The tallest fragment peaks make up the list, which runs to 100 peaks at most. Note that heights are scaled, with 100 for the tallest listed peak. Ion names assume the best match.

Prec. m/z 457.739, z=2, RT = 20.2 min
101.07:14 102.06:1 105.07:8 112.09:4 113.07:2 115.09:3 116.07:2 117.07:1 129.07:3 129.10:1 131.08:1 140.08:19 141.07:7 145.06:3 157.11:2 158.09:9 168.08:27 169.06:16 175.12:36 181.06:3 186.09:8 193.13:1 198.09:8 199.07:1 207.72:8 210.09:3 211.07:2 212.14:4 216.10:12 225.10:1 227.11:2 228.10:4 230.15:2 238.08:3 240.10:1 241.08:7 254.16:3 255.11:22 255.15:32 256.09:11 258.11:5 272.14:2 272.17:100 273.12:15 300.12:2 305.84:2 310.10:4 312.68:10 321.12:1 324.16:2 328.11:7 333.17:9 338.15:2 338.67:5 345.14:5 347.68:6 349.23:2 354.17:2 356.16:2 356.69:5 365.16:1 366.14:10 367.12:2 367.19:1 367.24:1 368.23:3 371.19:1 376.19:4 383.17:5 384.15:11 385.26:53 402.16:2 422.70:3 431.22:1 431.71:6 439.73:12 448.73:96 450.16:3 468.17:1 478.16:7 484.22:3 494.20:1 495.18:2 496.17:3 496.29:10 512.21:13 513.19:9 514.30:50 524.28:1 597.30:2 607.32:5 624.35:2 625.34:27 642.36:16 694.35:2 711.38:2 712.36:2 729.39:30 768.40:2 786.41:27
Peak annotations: 175.12 = y1 | 272.17 = y2 | 385.26 = y3 | 514.30 = y4 | 642.36 = y5 | 729.39 = y6 | 786.41 = y7 | 186.09 = b2 | 273.12 = b3 | 157.11 = y1-H2O | 254.16 = y2-H2O | 255.15 = y2-NH3 | 367.24 = y3-H2O | 368.23 = y3-NH3 | 496.29 = y4-H2O | 624.35 = y5-H2O | 625.34 = y5-NH3 | 312.68 = y5-H2O²⁺ | 711.38 = y6-H2O | 712.36 = y6-NH3 | 356.69 = y6-NH3²⁺ | 768.40 = y7-H2O | 168.08 = b2-H2O | 169.06 = b2-NH3 | 255.11 = b3-H2O | 256.09 = b3-NH3 | 383.17 = b4-H2O | 384.15 = b4-NH3 | 512.21 = b5-H2O | 513.19 = b5-NH3 | 101.07 = a1 | 158.09 = a2 | 448.73 = parent-H2O²⁺ | 117.07 = internal-GS-CO | 145.06 = internal-GS | 198.09 = internal-SQ-H2O | 216.10 = internal-SQ | 240.10 = internal-QE-H2O | 258.11 = internal-QE | 345.14 = internal-SQE | 371.19 = internal-QEL | 402.16 = internal-GSQE | 102.06 = Imm-E | 112.09 = Imm-R-NH3
Proposed peptide: QGSQELPR
Est. probability: 99%
Modifications: none | Formula: C37H63N13O14 | Share of listed intensity explained: 78% | Backbone bonds with an ion: 7 of 7 | Neutral mass: 913.463 Da | Specificity: one end was not made by the enzyme | Stretches of unproven order: none

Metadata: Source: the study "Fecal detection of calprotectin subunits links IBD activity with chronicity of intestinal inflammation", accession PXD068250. Species of origin: Homo sapiens. The protein sample was treated with trypsin for digestion. Mass spectrometer Orbitrap Eclipse, fragmentation HCD.